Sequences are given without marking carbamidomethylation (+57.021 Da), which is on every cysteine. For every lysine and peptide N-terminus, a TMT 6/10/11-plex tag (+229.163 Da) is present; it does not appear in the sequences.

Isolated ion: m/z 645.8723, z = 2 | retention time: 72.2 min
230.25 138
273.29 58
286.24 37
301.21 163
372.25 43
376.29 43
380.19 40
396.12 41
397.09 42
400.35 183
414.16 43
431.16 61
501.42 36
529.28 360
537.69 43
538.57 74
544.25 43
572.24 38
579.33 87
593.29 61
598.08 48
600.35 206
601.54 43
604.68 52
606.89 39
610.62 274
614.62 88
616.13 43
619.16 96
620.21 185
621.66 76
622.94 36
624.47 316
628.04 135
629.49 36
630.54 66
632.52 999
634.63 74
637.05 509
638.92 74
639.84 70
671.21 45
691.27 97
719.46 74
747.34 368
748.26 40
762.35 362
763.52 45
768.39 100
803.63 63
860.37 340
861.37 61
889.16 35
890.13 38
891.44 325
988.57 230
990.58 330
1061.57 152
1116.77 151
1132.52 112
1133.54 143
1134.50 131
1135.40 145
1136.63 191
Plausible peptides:
- AVEAFIQQR - high
Monoisotopic mass: 1289.7295 Da
Mass error: +0.4 ppm
Explained intensity: 49%
Bond coverage: 8 of 8
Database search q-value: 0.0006
Organism: Mus musculus
Order not shown by the fragments: none
Fragment matches: a1 = 273.29, y2-17 = 286.24, b1 = 301.21, a2 = 372.25, b2 = 400.35, y3-17 = 414.16, y3 = 431.16, a3 = 501.42, b3 = 529.28, y4 = 544.25, b4 = 600.35, b4+i = 601.54, p-18^2 = 637.05, y5 = 691.27, a5 = 719.46, b5 = 747.34, b5+i = 748.26, y6 = 762.35, y6+i = 763.52, b6 = 860.37, b6+i = 861.37, y7 = 891.44, b7 = 988.57, y8 = 990.58, b8 = 1116.77

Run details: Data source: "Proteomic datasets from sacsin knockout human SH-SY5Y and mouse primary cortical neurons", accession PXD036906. Origin (species): Mus musculus. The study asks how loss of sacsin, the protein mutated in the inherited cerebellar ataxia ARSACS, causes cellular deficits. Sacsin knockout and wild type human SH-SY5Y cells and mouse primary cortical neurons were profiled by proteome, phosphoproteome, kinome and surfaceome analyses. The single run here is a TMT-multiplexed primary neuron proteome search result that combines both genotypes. Peptides were generated by digestion with trypsin. Precursors were fragmented using CID. Fragment m/z values are accurate only to about 0.5.